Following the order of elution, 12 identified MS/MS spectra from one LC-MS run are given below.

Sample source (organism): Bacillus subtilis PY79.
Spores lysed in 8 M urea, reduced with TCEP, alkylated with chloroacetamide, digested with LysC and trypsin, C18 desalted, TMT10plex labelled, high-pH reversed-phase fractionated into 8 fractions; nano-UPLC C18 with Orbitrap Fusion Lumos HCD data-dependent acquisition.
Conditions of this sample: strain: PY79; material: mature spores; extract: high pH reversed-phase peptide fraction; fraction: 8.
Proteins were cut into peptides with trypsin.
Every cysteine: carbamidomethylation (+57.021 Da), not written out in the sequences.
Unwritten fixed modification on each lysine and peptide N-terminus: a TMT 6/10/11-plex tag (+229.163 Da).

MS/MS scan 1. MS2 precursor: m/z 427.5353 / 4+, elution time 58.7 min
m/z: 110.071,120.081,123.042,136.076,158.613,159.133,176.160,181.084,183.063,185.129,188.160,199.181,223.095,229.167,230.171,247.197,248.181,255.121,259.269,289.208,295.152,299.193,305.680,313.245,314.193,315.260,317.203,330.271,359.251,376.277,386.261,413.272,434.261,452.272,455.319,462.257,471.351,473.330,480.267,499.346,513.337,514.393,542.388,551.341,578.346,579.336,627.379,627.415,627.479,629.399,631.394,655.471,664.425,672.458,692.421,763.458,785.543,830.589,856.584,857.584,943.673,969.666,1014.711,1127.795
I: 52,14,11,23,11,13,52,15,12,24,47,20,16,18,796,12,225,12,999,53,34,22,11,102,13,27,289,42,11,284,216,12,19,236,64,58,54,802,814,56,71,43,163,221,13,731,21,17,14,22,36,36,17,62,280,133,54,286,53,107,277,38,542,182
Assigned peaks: 480.267 = b2; 473.330 = y2; 230.171 = tag ion; 579.336 = b3; 1014.711 = y5; 317.203 = b1; 830.589 = y3; 376.277 = y1; 692.421 = b4; 943.673 = y4; 452.272 = a2; 551.341 = a3; 1127.795 = y6; 542.388 = internal AIK; 763.458 = b5; 455.319 = y2-H2O; 462.257 = b2-H2O; 499.346 = y5-NH3²⁺; 471.351 = internal IK; 289.208 = a1; 655.471 = internal LAIK; 185.129 = internal LA; 136.076 = imm(Y); 664.425 = a4; 359.251 = y1-NH3
Proposed sequence: SYVLAIKPK picked at isotope +1
Probability correct: 0.99
Could also be: nothing close
Monoisotopic mass: 1705.1111 Da; Intensity explained: 71%; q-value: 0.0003; Order not fixed by the main ion series: none

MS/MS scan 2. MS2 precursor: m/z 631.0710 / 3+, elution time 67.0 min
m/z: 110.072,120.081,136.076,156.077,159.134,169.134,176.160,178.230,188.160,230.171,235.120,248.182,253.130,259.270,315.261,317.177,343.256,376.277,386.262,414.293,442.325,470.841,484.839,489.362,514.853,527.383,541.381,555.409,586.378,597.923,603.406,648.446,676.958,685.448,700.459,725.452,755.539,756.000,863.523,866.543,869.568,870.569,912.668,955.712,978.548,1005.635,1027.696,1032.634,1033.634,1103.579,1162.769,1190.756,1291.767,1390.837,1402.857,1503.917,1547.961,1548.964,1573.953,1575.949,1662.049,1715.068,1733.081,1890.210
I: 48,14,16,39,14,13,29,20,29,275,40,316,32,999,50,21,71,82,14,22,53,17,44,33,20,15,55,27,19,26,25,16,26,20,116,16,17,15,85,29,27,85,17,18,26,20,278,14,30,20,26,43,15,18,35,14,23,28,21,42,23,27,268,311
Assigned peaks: 1890.210 = precursor; 1027.696 = b5; 230.171 = tag ion; 700.459 = y4; 863.523 = y5; 376.277 = y1; 343.256 = b1; 442.325 = b2; 315.261 = a1; 1190.756 = b6; 489.362 = y2; 1548.964 = y9 iso1; 555.409 = b3; 1162.769 = a6; 978.548 = y6; 603.406 = y3; 1547.961 = y9; 685.448 = internal VLKD; 586.378 = y3-NH3; 912.668 = b4; 136.076 = imm(Y)
Proposed sequence: LVLKDYPNLK picked at isotope +1
Probability correct: 0.99
Could also be: nothing close
Monoisotopic mass: 1889.1959 Da; Intensity explained: 38%; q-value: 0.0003; Order not fixed by the main ion series: none

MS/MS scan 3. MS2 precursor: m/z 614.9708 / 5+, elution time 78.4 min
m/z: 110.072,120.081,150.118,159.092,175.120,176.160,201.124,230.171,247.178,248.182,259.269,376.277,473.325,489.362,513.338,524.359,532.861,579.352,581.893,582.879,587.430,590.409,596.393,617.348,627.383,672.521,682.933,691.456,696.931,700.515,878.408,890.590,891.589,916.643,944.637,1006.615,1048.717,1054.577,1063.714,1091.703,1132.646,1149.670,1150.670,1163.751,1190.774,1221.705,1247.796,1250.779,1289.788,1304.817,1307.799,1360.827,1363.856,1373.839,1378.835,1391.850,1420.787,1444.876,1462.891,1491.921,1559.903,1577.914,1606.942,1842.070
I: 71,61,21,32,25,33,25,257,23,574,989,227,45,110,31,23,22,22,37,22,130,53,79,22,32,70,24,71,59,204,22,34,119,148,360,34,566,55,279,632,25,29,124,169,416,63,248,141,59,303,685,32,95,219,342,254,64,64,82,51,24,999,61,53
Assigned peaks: 1577.914 = b11; 1307.799 = y8; 1091.703 = b5; 1048.717 = y5; 1190.774 = b6; 944.637 = b4; 1378.835 = y9; 1304.817 = b8; 1063.714 = a5; 230.171 = tag ion; 1391.850 = b9; 1247.796 = b7; 376.277 = y1; 1373.839 = b9-H2O; 700.515 = b2; 1163.751 = y6; 916.643 = a4; 1250.779 = y7; 587.430 = b1; 489.362 = y2; 1363.856 = a9; 1462.891 = b10; 691.456 = y4; 672.521 = a2; 1444.876 = b10-H2O; 120.081 = imm(F); 1606.942 = y11; 1289.788 = y8-H2O; 590.409 = y3; 1491.921 = y10; 1360.827 = y9-H2O; 1559.903 = b11-H2O; 617.348 = internal GSN[+0.9840]K
Proposed sequence: KIPFFVGGSADLAGSN[+0.9840]KTTIK picked at isotope +2
Probability correct: 0.90
Could also be: nothing close
Monoisotopic mass: 3067.8093 Da; Intensity explained: 73%; Order not fixed by the main ion series: P3-F4

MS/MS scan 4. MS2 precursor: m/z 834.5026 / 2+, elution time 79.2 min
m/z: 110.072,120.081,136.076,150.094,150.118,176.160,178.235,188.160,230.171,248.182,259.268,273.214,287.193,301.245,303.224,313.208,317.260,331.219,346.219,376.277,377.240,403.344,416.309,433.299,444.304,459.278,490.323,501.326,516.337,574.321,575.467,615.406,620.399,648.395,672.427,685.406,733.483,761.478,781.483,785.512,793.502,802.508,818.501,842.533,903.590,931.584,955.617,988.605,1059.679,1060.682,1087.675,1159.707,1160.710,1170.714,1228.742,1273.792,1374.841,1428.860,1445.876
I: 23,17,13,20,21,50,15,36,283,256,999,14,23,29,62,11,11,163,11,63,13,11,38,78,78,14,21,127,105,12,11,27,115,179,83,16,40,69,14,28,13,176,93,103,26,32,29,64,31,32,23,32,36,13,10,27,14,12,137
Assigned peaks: 230.171 = tag ion; 648.395 = b4; 331.219 = b1; 501.326 = b3; 620.399 = a4; 516.337 = y3-CH4SO; 842.533 = y7-CH4SO; 818.501 = b6; 672.427 = y5-CH4SO; 444.304 = b2; 433.299 = y2; 761.478 = b5; 988.605 = b8; 376.277 = y1; 303.224 = a1; 733.483 = a5; 416.309 = a2; 1160.710 = y10-CH4SO iso1; 931.584 = b7; 1060.682 = a9 iso1; 1159.707 = y10-CH4SO; 1059.679 = a9; 955.617 = y8-CH4SO; 785.512 = y6-CH4SO; 615.406 = y4-CH4SO; 903.590 = a7; 1087.675 = b9; 120.081 = imm(F); 1170.714 = b10-CH4SO
Proposed sequence: TIGFIGLGVM[+15.9949]GK picked at isotope +1
Probability correct: 0.99
Could also be: nothing close
Monoisotopic mass: 1665.9893 Da; Intensity explained: 50%; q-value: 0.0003; Order not fixed by the main ion series: none

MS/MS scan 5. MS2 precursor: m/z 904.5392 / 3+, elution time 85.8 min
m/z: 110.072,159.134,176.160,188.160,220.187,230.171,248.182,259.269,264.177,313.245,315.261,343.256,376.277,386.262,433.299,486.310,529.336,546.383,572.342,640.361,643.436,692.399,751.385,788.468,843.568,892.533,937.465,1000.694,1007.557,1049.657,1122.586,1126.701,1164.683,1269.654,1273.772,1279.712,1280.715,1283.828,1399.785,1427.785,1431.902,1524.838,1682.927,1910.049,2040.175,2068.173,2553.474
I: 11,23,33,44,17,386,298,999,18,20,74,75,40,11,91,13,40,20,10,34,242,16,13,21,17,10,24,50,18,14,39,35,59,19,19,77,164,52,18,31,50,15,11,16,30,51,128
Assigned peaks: 230.171 = tag ion; 643.436 = y4; 1280.715 = b6 iso1; 433.299 = y2; 1279.712 = b6; 343.256 = b1; 315.261 = a1; 1164.683 = b5; 1283.828 = y7; 1000.694 = y5; 529.336 = b2; 376.277 = y1; 640.361 = b6²⁺; 788.468 = internal FPWK; 546.383 = y3; 692.399 = b3; 1049.657 = b4; 751.385 = internal YKDD
Proposed sequence: LWYKDDFPWKPIGK picked at isotope +2
Probability correct: 0.99
Could also be: nothing close
Monoisotopic mass: 2708.5866 Da; Intensity explained: 42%; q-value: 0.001; Order not fixed by the main ion series: P8-W9

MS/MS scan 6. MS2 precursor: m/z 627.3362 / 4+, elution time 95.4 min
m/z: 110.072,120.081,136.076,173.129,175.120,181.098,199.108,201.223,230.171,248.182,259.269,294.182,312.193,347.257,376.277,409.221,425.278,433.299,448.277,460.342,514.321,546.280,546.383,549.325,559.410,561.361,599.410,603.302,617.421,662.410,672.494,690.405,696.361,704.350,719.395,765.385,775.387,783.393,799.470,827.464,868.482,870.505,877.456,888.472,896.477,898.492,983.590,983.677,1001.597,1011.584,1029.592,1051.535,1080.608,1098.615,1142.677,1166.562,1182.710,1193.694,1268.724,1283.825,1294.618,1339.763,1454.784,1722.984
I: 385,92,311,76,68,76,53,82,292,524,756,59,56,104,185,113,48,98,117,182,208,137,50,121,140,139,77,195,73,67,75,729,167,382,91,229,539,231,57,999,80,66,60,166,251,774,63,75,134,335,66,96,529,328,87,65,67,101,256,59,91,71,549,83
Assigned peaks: 827.464 = b5; 690.405 = b4; 1454.784 = b12; 775.387 = y7; 1080.608 = b8-H2O; 110.072 = imm(H); 704.350 = y6; 1011.584 = b7; 1098.615 = b8; 136.076 = imm(Y); 230.171 = tag ion; 1268.724 = b10; 603.302 = y5; 888.472 = y8; 561.361 = b3; 546.280 = y4; 448.277 = b2; 409.221 = y3; 1193.694 = b9-H2O; 1051.535 = y9; 120.081 = imm(F); 1294.618 = y12; 1339.763 = b11; 175.120 = y1; 662.410 = a4; 1166.562 = y10; 983.590 = a7; 799.470 = a5
Proposed sequence: AFLEHALSLGADYLATGHYAR picked at isotope +1
Probability correct: 0.99
Could also be: nothing close
Monoisotopic mass: 2504.3015 Da; Intensity explained: 57%; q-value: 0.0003; Order not fixed by the main ion series: A1-F2, A6-L7, Y19-A20

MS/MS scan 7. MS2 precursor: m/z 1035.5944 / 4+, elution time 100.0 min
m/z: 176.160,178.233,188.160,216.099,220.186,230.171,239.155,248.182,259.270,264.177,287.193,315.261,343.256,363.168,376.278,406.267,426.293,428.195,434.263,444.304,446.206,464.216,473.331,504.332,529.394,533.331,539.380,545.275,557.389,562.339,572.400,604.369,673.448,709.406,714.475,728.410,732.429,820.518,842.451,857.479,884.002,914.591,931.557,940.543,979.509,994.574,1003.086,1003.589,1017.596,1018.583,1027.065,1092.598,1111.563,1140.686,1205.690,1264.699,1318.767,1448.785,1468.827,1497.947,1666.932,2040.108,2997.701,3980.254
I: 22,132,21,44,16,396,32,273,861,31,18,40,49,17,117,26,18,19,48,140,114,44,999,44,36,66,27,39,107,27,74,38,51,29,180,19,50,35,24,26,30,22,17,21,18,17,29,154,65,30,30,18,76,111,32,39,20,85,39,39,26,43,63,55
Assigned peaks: 230.171 = tag ion; 714.475 = y4; 376.278 = y1; 1140.686 = y8; 1111.563 = b8; 533.331 = b3; 2997.701 = b20; 732.429 = b5; 434.263 = b2; 504.332 = y2; 1468.827 = b9; 1497.947 = y9; 604.369 = b4; 562.339 = y8-NH3²⁺; 1666.932 = b11; 406.267 = a2; 914.591 = y6; 979.509 = b7-NH3; 287.193 = b1
Proposed sequence: GFVAQTYDKPTVLCFVNQLKPESLPLQK picked at isotope +2
Probability correct: 0.90
Could also be: GFVAQTYDKPTVLCFVN[+0.9840]QLKPESLPLQK picked at isotope +1, 0.05
A deamidated peptide is hard to tell from a heavier isotope of the unmodified one.
Monoisotopic mass: 4136.3519 Da; Intensity explained: 26%; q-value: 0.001; Order not fixed by the main ion series: T6-D8, P10-T11, V12-L19, P21-E22, S23-L24, P25-L26

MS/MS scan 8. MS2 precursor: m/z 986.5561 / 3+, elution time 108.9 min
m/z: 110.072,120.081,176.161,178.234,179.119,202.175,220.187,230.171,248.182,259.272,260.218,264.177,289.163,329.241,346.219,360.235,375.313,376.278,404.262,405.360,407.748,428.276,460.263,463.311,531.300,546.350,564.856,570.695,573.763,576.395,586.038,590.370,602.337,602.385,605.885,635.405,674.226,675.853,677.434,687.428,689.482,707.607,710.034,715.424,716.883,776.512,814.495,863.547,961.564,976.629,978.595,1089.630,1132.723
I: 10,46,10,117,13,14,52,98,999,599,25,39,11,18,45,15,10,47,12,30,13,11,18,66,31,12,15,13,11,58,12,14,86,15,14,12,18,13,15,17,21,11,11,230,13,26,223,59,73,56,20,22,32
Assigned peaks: 715.424 = b5; 814.495 = b6; 230.171 = tag ion; 602.337 = b4; 961.564 = b7; 463.311 = y2; 863.547 = y6; 576.395 = y3; 976.629 = y7; 376.278 = y1; 120.081 = imm(F); 1132.723 = y9; 531.300 = b3; 776.512 = y5; 1089.630 = b8; 689.482 = y4; 460.263 = b2; 687.428 = a5
Proposed sequence: TEAALVFQSGFTTNQGVLSSILSK picked at isotope +1
Probability correct: 0.95
Could also be: nothing close
Monoisotopic mass: 2955.6323 Da; Intensity explained: 35%; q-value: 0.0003; Order not fixed by the main ion series: T1-E2, S9-Q15, G16-V17

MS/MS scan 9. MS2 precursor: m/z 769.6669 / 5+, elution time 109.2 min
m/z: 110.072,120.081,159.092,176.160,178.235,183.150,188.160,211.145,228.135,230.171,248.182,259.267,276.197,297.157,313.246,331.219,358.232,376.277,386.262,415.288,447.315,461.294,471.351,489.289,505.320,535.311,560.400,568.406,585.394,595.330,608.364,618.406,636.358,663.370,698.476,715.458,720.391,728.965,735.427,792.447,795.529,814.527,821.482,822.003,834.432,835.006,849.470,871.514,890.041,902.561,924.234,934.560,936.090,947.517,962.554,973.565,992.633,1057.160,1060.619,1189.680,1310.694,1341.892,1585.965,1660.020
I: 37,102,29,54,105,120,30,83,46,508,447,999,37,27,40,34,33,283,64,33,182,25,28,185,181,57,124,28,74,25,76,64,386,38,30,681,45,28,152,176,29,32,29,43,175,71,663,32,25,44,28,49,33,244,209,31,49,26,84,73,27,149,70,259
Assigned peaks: 715.458 = y4; 849.470 = b7; 230.171 = tag ion; 636.358 = b4; 376.277 = y1; 1660.020 = b12; 962.554 = b8; 489.289 = b3; 505.320 = y2; 792.447 = b6; 735.427 = b5; 1341.892 = y8; 183.150 = internal PL-CO; 120.081 = imm(F); 211.145 = internal PL; 608.364 = a4; 585.394 = internal NIK; 1189.680 = b10; 1585.965 = y10; 618.406 = y3; 934.560 = a8; 228.135 = internal LN; 822.003 = b12-NH3²⁺; 331.219 = b1; 415.288 = internal GK; 358.232 = y4²⁺; 814.527 = y5; 698.476 = internal LNIK; 471.351 = internal IK; 568.406 = internal IKP; 728.965 = y9²⁺; 461.294 = a3
Proposed sequence: TSAFVGGLLNIKPLLQM[+15.9949]EDGKLVPLEK picked at isotope +1
Probability correct: 0.95
Could also be: nothing close
Monoisotopic mass: 3842.2766 Da; Intensity explained: 60%; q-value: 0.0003; Order not fixed by the main ion series: S2-A3, L9-N10, I11-K12, P13-M17, G20-L22

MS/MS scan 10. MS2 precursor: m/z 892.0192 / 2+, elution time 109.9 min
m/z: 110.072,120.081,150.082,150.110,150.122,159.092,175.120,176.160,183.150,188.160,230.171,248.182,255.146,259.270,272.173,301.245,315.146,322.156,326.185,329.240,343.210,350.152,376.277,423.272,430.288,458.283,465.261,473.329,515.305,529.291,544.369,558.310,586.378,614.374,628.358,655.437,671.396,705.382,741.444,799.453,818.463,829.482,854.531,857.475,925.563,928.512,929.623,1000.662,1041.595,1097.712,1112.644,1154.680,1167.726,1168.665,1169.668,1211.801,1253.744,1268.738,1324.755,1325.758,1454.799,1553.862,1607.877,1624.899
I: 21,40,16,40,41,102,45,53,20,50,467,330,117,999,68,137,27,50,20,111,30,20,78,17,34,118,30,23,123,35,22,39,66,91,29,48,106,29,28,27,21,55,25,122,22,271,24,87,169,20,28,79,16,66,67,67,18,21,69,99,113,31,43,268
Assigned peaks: 230.171 = tag ion; 928.512 = b7; 1041.595 = b8; 301.245 = a1; 515.305 = b3; 857.475 = b6; 458.283 = b2; 255.146 = y2-NH3; 329.240 = b1; 671.396 = b5; 159.092 = imm(W); 1325.758 = y12 iso1; 614.374 = b4; 1154.680 = b9; 1324.755 = y12; 272.173 = y2; 1169.668 = y10 iso1; 1168.665 = y10; 586.378 = a4; 829.482 = a6; 175.120 = y1; 529.291 = y4; 430.288 = a2; 343.210 = y3; 628.358 = y5; 741.444 = y6; 315.146 = internal GWA; 854.531 = y7; 925.563 = y8; 326.185 = y3-NH3; 1253.744 = b10
Proposed sequence: VEGVGWAILVWAPR picked at isotope +1
Probability correct: 0.99
Could also be: nothing close
Monoisotopic mass: 1781.0191 Da; Intensity explained: 51%; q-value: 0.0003; Order not fixed by the main ion series: none

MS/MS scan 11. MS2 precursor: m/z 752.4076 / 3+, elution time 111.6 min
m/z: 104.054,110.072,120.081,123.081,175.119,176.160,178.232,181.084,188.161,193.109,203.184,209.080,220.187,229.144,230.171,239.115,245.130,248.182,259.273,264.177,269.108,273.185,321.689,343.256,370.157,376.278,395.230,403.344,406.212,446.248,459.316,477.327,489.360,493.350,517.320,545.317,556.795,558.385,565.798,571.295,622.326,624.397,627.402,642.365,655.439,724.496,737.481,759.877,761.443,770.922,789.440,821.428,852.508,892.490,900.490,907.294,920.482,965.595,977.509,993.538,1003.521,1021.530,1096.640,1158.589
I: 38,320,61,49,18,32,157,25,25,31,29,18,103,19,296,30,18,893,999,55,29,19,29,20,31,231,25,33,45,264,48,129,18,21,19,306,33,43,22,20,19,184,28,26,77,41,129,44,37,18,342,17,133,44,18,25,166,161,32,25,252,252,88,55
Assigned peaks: 789.440 = b5; 110.072 = imm(H); 545.317 = b3; 230.171 = tag ion; 446.248 = b2; 1021.530 = b7; 1003.521 = b7-H2O; 376.278 = y1; 624.397 = y3; 920.482 = b6; 965.595 = y6; 852.508 = y5; 477.327 = y2; 737.481 = y4; 1096.640 = y7; 120.081 = imm(F); 1158.589 = b8; 459.316 = y2-H2O; 892.490 = a6; 104.054 = imm(M); 761.443 = a5; 370.157 = internal MTH; 239.115 = internal TH; 269.108 = internal HM; 642.365 = b4; 993.538 = a7; 517.320 = a3; 245.130 = internal PF
Proposed sequence: TDVPFMTHMLDLFTK picked at isotope +1
Probability correct: 0.99
Could also be: nothing close
Monoisotopic mass: 2253.1943 Da; Intensity explained: 55%; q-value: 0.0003; Order not fixed by the main ion series: T1-D2

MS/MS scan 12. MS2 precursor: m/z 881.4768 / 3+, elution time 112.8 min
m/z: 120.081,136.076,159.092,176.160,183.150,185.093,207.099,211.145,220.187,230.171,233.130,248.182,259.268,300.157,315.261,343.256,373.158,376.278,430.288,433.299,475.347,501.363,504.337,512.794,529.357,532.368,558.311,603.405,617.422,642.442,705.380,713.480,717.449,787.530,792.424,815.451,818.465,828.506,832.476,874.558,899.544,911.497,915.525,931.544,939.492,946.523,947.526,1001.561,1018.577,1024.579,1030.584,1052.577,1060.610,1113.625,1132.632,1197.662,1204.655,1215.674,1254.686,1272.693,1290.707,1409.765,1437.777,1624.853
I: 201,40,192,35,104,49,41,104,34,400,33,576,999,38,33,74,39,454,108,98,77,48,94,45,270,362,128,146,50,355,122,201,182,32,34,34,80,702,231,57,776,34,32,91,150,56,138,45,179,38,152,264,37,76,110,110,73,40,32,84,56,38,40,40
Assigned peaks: 899.544 = b7; 828.506 = b6; 376.278 = y1; 230.171 = tag ion; 532.368 = y3; 642.442 = b4; 529.357 = b3; 832.476 = y6; 120.081 = imm(F); 713.480 = b5; 159.092 = imm(W); 717.449 = y5; 1018.577 = y8; 1030.584 = b8; 603.405 = y4; 430.288 = b2; 931.544 = y7; 475.347 = y2; 1113.625 = b9-H2O; 343.256 = b1; 1204.655 = y9; 501.363 = a3; 300.157 = internal IAD; 815.451 = y6-NH3; 315.261 = a1
Proposed sequence: LSVIADAMTTGFWSVDNAGVK picked at isotope +2
Probability correct: 0.99
Could also be: nothing close
Monoisotopic mass: 2639.4035 Da; Intensity explained: 57%; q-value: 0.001; Order not fixed by the main ion series: T9-F12